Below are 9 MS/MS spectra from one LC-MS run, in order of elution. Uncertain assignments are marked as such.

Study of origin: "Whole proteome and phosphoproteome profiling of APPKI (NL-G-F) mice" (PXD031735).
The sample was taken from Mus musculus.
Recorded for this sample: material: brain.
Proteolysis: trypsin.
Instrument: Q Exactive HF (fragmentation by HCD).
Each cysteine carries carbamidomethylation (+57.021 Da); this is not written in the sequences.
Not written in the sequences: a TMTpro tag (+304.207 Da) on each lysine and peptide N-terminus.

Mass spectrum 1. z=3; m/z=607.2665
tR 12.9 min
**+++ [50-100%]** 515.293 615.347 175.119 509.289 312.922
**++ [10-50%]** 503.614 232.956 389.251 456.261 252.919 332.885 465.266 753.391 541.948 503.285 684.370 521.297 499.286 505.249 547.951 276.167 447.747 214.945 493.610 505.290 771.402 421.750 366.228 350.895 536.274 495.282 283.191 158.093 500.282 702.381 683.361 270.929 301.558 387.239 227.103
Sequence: RS[Phospho]SRS[Phospho]S[Phospho]PELTR
Probability correct: 0.35
Alternative assignments: RSS[Phospho]RS[Phospho]S[Phospho]PELTR - 0.25; RS[Phospho]S[Phospho]RS[Phospho]SPELTR - 0.20; RS[Phospho]S[Phospho]RSS[Phospho]PELTR - 0.15
Too few site-determining ions to place the modification firmly.
Taxon: Mus musculus | Measured neutral mass: 1818.778 Da
Ion assignments (best match): y1 175.12, y2 276.17, y3 389.25, y5 615.35, y1-NH3 158.09, y4-H2O 500.28, y6-H3PO4 684.37, b4-H3PO4^2 387.24

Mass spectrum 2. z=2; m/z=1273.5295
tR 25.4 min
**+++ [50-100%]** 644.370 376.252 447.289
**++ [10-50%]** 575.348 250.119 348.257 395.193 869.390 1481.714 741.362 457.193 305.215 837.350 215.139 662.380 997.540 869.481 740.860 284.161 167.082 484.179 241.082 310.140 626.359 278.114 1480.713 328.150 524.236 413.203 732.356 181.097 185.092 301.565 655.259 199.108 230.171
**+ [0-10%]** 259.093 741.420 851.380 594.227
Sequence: AAQS[Phospho]PQQHSSGDPTEEES[Phospho]PV via the M+1 peak
Probability correct: 0.85
Alternative assignments: AAQS[Phospho]PQQHSSGDPT[Phospho]EEESPV via the M+1 peak - 0.05
Too few site-determining ions to place the modification firmly.
Taxon: Mus musculus | Measured neutral mass: 2545.044 Da (M+1 peak)
Ion assignments (best match): y2 215.14, b1 376.25, b2 447.29, b3 575.35, y3-H3PO4 284.16, y4-H3PO4 413.20, y8-H3PO4 869.39, b4-H3PO4 644.37, b5-H3PO4 741.42, b6-H3PO4 869.48, b7-H3PO4 997.54, b12-H3PO4 1480.71, b12-H3PO4^2 740.86, a1 348.26, int PT-H2O 181.10, int PT 199.11, int EE-H2O 241.08, int EE 259.09, int PTE-H2O 310.14, int PTE 328.15, int PTEE 457.19, whole tag 305.22, b12-H3PO4^2+i 741.36, b12-H3PO4+i 1481.71

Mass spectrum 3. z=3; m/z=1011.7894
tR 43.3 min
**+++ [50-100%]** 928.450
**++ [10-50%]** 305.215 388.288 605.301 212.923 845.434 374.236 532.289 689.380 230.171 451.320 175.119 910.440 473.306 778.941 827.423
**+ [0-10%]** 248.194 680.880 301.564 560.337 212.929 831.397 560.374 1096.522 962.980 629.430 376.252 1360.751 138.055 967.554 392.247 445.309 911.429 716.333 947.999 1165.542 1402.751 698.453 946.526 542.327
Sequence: SVS[Phospho]ESS[Phospho]PGDS[Phospho]PVKPPEGSSGAAR
Probability correct: 0.60
Alternative assignments: S[Phospho]VSESS[Phospho]PGDS[Phospho]PVKPPEGSSGAAR - 0.10; SVS[Phospho]ES[Phospho]SPGDS[Phospho]PVKPPEGSSGAAR - 0.05; SVSES[Phospho]S[Phospho]PGDS[Phospho]PVKPPEGSSGAAR - 0.05
Too few site-determining ions to place the modification firmly.
Taxon: Mus musculus | Measured neutral mass: 3032.346 Da
Ion assignments (best match): y1 175.12, y7 605.30, y9 831.40, y10 928.45, y11 1360.75, y11^2 680.88, y13^2 778.94, b1 392.25, y8-H2O 716.33, y10-H2O 910.44, y10-NH3 911.43, y17-H3PO4^2 948.00, b2-H2O 473.31, b3-H3PO4 560.34, b4-H3PO4 689.38, int PVK 629.43, whole tag 305.22

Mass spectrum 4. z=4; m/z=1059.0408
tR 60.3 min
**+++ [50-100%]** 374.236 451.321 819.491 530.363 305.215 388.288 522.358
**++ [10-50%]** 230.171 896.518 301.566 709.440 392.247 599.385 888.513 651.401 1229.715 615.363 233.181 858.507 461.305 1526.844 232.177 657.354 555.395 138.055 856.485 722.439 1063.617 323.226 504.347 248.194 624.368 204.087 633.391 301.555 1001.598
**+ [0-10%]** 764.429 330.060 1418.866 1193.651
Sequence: AFTGEGQKLGS[Phospho]TAPQVLNTSS[Phospho]PAQQAENEAK via the M+1 peak
Probability correct: 0.15
Alternative assignments: AFTGEGQKLGST[Phospho]APQVLNTSS[Phospho]PAQQAENEAK via the M+1 peak - 0.10; AFTGEGQKLGSTAPQVLNTS[Phospho]S[Phospho]PAQQAENEAK via the M+1 peak - 0.10; AFTGEGQKLGSTAPQVLNT[Phospho]SS[Phospho]PAQQAENEAK via the M+1 peak - 0.05
Too few site-determining ions to place the modification firmly.
Measured neutral mass: 4232.134 Da (M+1 peak)
Ion assignments (best match): y1 451.32, y2 522.36, y3 651.40, b3 624.37, y2-H2O 504.35, y3-H2O 633.39, whole tag 305.22

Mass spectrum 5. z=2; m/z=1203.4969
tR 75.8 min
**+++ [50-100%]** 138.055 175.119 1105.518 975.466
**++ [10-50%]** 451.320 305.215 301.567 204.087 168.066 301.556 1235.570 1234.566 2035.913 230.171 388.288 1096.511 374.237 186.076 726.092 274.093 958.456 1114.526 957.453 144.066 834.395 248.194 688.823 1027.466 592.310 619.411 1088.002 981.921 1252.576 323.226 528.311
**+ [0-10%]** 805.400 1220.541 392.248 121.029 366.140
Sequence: SFS[Phospho]EDREDGWGQS[Phospho]LGDR via the M+1 peak
Probability correct: 0.40
Alternative assignments: S[Phospho]FSEDREDGWGQS[Phospho]LGDR via the M+1 peak - 0.20
Too few site-determining ions to place the modification firmly.
Measured neutral mass: 2404.979 Da (M+1 peak)
Ion assignments (best match): y1 175.12, b1 392.25, y9-H3PO4 957.45, b8-H3PO4 1252.58, whole tag 305.22, y9-H3PO4+i 958.46

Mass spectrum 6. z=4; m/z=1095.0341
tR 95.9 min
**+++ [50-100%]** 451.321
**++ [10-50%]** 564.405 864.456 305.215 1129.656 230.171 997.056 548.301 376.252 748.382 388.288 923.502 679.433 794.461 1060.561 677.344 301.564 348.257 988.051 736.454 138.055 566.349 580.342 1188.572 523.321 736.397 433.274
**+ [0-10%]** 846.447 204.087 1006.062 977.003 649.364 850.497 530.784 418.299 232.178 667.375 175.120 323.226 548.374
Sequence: QDEAPEVDKHS[Phospho]GS[Phospho]PENLGESTLNIHEDLDK via the M+1 peak
Probability correct: 0.30
Alternative assignments: QDEAPEVDKHSGS[Phospho]PENLGES[Phospho]TLNIHEDLDK via the M+1 peak - 0.25; QDEAPEVDKHSGS[Phospho]PENLGEST[Phospho]LNIHEDLDK via the M+1 peak - 0.15; QDEAPEVDKHS[Phospho]GSPENLGES[Phospho]TLNIHEDLDK via the M+1 peak - 0.05
Too few site-determining ions to place the modification firmly.
Measured neutral mass: 4376.107 Da (M+1 peak)
Ion assignments (best match): y1 451.32, y2 566.35, y3 679.43, y4 794.46, y5 923.50, y6 1060.56, y6^2 530.78, b1 433.27, b2 548.30, b3 677.34, b4 748.38, b8 1188.57, whole tag 305.22

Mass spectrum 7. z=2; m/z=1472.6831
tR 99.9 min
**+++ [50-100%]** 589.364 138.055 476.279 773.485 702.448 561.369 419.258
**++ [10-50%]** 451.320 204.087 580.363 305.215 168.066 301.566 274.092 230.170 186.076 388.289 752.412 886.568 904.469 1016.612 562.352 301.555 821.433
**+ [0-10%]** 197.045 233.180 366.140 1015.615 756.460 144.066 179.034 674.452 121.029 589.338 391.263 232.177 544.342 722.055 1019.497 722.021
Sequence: NGILAIEGTGSDVDDDM[Oxidation]S[Phospho]GDEK via the M+2 peak
Probability correct: 0.85
Alternative assignments: NGILAIEGTGS[Phospho]DVDDDM[Oxidation]SGDEK via the M+2 peak - 0.05; NGILAIEGT[Phospho]GSDVDDDM[Oxidation]SGDEK via the M+2 peak - 0.05
Too few site-determining ions to place the modification firmly.
Taxon: Mus musculus | Measured neutral mass: 2943.352 Da (M+2 peak)
Ion assignments (best match): y1 451.32, y2 580.36, y4 752.41, b1 419.26, b2 476.28, b3 589.36, b4 702.45, b5 773.49, b6 886.57, b7 1015.62, y2-H2O 562.35, y5-H3PO4 821.43, b5-NH3 756.46, a1 391.26, a3 561.37, a4 674.45, whole tag 305.22, b7+i 1016.61

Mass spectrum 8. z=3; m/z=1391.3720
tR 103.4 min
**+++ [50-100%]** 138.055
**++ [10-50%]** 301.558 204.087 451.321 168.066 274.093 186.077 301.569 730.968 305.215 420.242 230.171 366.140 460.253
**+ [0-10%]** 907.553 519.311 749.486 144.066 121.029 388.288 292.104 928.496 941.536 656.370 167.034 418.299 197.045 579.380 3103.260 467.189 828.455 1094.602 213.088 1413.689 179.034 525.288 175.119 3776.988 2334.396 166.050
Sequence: DVHTALSTPGSGQLPGTNDLAST[Phospho]PGSGSSSVSAGLQK via the M+2 peak
Probability correct: 0.15
Alternative assignments: DVHTALST[Phospho]PGSGQLPGTNDLASTPGSGSSSVSAGLQK via the M+2 peak - 0.15; DVHTALSTPGSGQLPGTNDLASTPGSGSS[Phospho]SVSAGLQK via the M+2 peak - 0.10; DVHTALSTPGSGQLPGTNDLASTPGSGSSS[Phospho]VSAGLQK via the M+2 peak - 0.10
Too few site-determining ions to place the modification firmly.
Measured neutral mass: 4171.094 Da (M+2 peak)
Ion assignments (best match): y1 451.32, y2 579.38, y4 749.49, y6 907.55, b1 420.24, b2 519.31, b3 656.37, b5 828.46, b6 941.54, whole tag 305.22

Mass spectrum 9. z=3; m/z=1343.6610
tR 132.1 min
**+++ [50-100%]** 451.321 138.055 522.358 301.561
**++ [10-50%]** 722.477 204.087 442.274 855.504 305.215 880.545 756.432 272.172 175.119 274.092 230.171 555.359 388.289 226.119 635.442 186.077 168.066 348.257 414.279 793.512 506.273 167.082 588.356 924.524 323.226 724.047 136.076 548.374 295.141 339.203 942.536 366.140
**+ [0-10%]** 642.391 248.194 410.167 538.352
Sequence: HLSNVSS[Phospho]TGSIDM[Oxidation]VDS[Phospho]PQLATLADEVSASLAK via the M+1 peak
Probability correct: 0.20
Alternative assignments: HLSNVSST[Phospho]GSIDM[Oxidation]VDS[Phospho]PQLATLADEVSASLAK via the M+1 peak - 0.20; HLSNVSSTGS[Phospho]IDM[Oxidation]VDS[Phospho]PQLATLADEVSASLAK via the M+1 peak - 0.15; HLSNVSSTGSIDM[Oxidation]VDS[Phospho]PQLAT[Phospho]LADEVSASLAK via the M+1 peak - 0.10
Too few site-determining ions to place the modification firmly.
Measured neutral mass: 4027.961 Da (M+1 peak)
Ion assignments (best match): y1 451.32, y2 522.36, y3 635.44, y4 722.48, y5 793.51, y6 880.55, b1 442.27, b2 555.36, b3 642.39, b4 756.43, b5 855.50, b6 942.54, b6-H2O 924.52, a1 414.28, int PQ 226.12, int PQL 339.20, whole tag 305.22